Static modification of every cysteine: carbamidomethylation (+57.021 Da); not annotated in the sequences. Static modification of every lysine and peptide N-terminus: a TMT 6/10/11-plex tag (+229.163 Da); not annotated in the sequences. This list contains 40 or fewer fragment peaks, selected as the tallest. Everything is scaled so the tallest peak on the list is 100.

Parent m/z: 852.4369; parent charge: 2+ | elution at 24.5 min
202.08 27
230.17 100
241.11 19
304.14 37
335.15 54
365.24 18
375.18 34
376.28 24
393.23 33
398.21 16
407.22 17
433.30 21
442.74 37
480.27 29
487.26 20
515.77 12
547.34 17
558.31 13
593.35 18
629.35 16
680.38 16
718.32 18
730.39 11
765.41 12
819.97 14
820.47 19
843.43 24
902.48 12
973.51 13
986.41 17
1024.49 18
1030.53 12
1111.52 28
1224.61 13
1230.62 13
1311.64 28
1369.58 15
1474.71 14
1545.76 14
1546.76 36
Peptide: YSLSGDSSMNGK
Estimated confidence: 99%
Modified residues: only the fixed ones; Molecular formula: C66[13C]8H120N16[15N]2O25S; Monoisotopic mass: 1702.8602 Da; Intensity explained: 44%; Backbone bonds with an ion: 8 of 11; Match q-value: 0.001; Residues the ladder does not order: G5-S7, S8-M9
Ions assigned: 376.28 -> y(1) | 433.30 -> y(2) | 547.34 -> y(3) | 765.41 -> y(5) | 1024.49 -> y(8) | 1111.52 -> y(9) | 1224.61 -> y(10) | 1311.64 -> y(11) | 393.23 -> b(1) | 480.27 -> b(2) | 593.35 -> b(3) | 680.38 -> b(4) | 365.24 -> a(1) | 843.43 -> parent-H2O^2 | 230.17 -> cleaved tag

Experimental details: The sample material stems from Chryseobacterium sp. P567. Sample details: strain: WX1; material: cells; time: 24 h; medium: doxycycline degradation medium. The enzyme used for digestion was trypsin. Run on Orbitrap Exploris 480, fragmented with HCD.